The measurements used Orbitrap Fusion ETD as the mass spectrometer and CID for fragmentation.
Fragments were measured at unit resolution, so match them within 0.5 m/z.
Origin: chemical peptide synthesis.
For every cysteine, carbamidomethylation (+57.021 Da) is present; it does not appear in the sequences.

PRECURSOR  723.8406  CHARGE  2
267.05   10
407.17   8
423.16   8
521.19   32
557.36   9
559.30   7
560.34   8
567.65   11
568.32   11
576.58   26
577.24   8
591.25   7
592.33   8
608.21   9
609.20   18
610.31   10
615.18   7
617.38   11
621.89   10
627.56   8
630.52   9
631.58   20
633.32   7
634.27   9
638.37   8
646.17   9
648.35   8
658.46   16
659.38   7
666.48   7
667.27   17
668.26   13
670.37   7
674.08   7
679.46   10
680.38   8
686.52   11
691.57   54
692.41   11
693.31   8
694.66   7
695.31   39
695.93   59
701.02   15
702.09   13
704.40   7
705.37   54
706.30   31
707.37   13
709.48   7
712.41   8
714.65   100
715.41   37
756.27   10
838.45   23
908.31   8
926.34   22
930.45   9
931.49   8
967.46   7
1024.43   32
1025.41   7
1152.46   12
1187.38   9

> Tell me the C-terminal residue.
L/I (leucine or isoleucine).

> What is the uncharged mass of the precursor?
The calculation (m/z − 1.00728) × 2 returns 1445.667 Da.

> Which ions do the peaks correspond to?
407.17,y3 +M[Oxidation]KL
521.19,y4 +N
634.27,y5 +L
838.45,y7 +FG
967.46,y8 +E
1024.43,y9 +G
1152.46,y10 +Q
577.24,y10(2+)
423.16,b3 +MYQ
609.20,b5 +GE
756.27,b6 +F
926.34,b8 +GL
1187.38,b10 +NM[Oxidation]
591.25,b5-H2O
908.31,b8-H2O
267.05,a2
658.46,y11(2+) or b11(2+)
714.65,precursor-H2O(2+)
1025.41,y9+i

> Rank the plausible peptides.
MYQGEFGLNM[Oxidation]KL, probability 0.99

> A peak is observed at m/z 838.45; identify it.
That peak, m/z 838.45, is y7: the last 7 residues (FGLNMKL), charge 1+.

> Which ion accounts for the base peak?
The identity of the m/z 714.65 peak is precursor-H2O(2+): the whole peptide after loss of water.

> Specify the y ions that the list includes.
y3, y4, y5, y7, y8, y9 and y10.